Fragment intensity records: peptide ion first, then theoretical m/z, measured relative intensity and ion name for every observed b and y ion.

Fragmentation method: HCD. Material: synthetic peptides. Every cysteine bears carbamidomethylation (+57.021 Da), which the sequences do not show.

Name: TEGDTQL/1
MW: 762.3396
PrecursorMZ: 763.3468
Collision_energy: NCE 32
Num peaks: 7
231.098 100 b2
260.160 42 y2
288.119 19 b3
361.208 35 y3
403.146 73 b4
504.194 43 b5
632.252 13 b6

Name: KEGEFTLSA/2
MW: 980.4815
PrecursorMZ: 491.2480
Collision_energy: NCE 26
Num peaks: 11
177.087 100 y2
258.145 2 b2
290.171 5 y3
346.666 4 b6^2
403.208 2 b7^2
444.209 5 b4
446.724 14 b8^2
591.277 10 b5
692.325 45 b6
805.409 86 b7
892.441 14 b8

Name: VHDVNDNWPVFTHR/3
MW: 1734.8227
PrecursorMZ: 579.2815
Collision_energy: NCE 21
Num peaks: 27
175.119 3 y1
237.135 18 b2
280.651 3 y4^2
312.178 2 y2
352.162 3 b3
378.711 87 y6^2
397.675 5 b7^2
413.226 6 y3
451.230 3 b4
471.751 9 y7^2
490.715 19 b8^2
528.772 4 y8^2
539.241 6 b9^2
560.294 25 y4
565.273 3 b5
588.775 2 b10^2
643.307 3 y10^2
659.362 16 y5
662.309 2 b11^2
692.841 3 y11^2
750.355 31 y12^2
756.415 100 y6
781.363 2 b13^2
794.343 56 b7
942.494 2 y7
980.422 29 b8
1176.543 1 b10

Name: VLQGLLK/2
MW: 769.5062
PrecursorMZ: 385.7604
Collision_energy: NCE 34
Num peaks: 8
147.113 100 y1
213.160 23 b2
260.197 70 y2
336.226 3 y6^2
373.281 20 y3
430.302 69 y4
558.361 74 y5
671.445 86 y6

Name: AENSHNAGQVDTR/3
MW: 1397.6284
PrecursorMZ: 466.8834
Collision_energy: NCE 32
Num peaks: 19
175.119 7 y1
201.087 23 b2
245.635 2 y4^2
276.167 100 y2
391.194 24 y3
490.262 23 y4
499.244 15 y9^2
542.760 5 y10^2
599.782 13 y11^2
618.321 8 y5
653.264 5 b6
664.303 7 y12^2
675.342 20 y6
724.301 4 b7
746.379 14 y7
781.322 7 b8
860.422 23 y8
909.381 6 b9
997.481 1 y9

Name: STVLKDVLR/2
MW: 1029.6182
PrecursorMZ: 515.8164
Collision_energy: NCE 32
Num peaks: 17
175.119 16 y1
189.087 29 b2
288.155 29 b3
288.203 4 y2
315.700 10 y5^2
372.242 23 y6^2
387.271 26 y3
401.239 5 b4
421.777 39 y7^2
472.300 19 y8^2
502.298 56 y4
630.393 98 y5
644.361 6 b6
743.477 100 y6
842.546 41 y7
856.514 1 b8
943.594 1 y8

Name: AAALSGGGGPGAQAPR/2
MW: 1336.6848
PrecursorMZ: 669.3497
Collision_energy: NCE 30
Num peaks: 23
143.081 11 b2
214.119 54 b3
272.172 15 y2
327.203 8 b4
343.209 10 y3
377.204 2 y8^2
414.235 6 b5
462.736 3 y11^2
471.256 8 b6
506.252 8 y12^2
542.305 3 y5
562.794 7 y13^2
598.313 4 y14^2
599.326 1 y6
642.321 2 b9
696.379 24 y7
753.400 16 y8
810.422 18 y9
867.443 30 y10
924.465 73 y11
1011.497 100 y12
1124.581 8 y13
1195.618 3 y14

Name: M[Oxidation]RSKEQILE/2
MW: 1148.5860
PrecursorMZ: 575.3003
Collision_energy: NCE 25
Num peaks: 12
148.060 4 y1
261.145 18 y2
304.144 3 b2
374.229 3 y3
388.690 6 b6^2
445.232 84 b7^2
501.783 100 y8^2
519.271 5 b4
648.313 6 b5
776.372 10 b6
889.456 18 b7
1002.540 1 b8

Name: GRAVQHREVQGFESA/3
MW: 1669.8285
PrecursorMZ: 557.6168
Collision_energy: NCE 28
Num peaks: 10
177.087 57 y2
306.130 3 y3
403.231 2 b7^2
467.752 4 b8^2
517.286 9 b9^2
581.315 25 b10^2
609.826 58 b11^2
683.360 58 b12^2
747.882 100 b13^2
791.398 9 b14^2

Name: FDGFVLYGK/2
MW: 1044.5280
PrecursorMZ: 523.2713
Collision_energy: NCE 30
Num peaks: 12
147.113 5 y1
204.134 31 y2
263.103 48 b2
320.124 33 b3
367.198 57 y3
467.193 3 b4
480.282 47 y4
566.261 1 b5
579.350 45 y5
726.419 14 y6
783.440 100 y7
898.467 64 y8

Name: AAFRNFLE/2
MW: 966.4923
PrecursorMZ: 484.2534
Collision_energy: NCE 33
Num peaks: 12
143.081 15 b2
148.060 56 y1
261.145 12 y2
280.651 2 b5^2
354.185 7 b6^2
446.251 11 b4
560.294 38 b5
678.357 13 y5
707.362 100 b6
820.446 24 b7
825.425 36 y6
896.462 8 y7

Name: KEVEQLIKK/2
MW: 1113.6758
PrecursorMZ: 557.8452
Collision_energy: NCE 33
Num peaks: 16
147.113 71 y1
258.145 18 b2
275.208 79 y2
357.213 12 b3
388.292 18 y3
484.792 6 b8^2
493.798 15 y8^2
501.376 15 y4
614.314 24 b5
629.434 18 y5
727.398 56 b6
758.477 47 y6
840.483 59 b7
857.545 100 y7
968.578 29 b8
986.588 100 y8

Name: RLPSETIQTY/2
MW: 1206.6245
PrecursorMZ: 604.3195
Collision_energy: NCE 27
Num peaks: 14
182.081 46 y1
270.192 9 b2
283.129 63 y2
342.687 6 b6^2
399.229 7 b7^2
411.187 8 y3
463.259 5 b8^2
513.783 19 b9^2
583.320 15 b5
684.367 51 b6
797.452 78 b7
925.510 100 b8
938.447 3 y8
1026.558 19 b9

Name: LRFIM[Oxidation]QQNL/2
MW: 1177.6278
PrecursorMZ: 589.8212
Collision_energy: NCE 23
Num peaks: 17
132.102 7 y1
246.145 47 y2
270.192 30 b2
374.203 11 y3
403.223 14 b6^2
417.261 7 b3
467.252 40 b7^2
502.262 19 y4
524.274 98 b8^2
530.345 51 b4
649.297 21 y5
677.380 81 b5
805.439 47 b6
909.450 16 y7
933.497 100 b7
1047.540 12 b8
1065.551 4 y8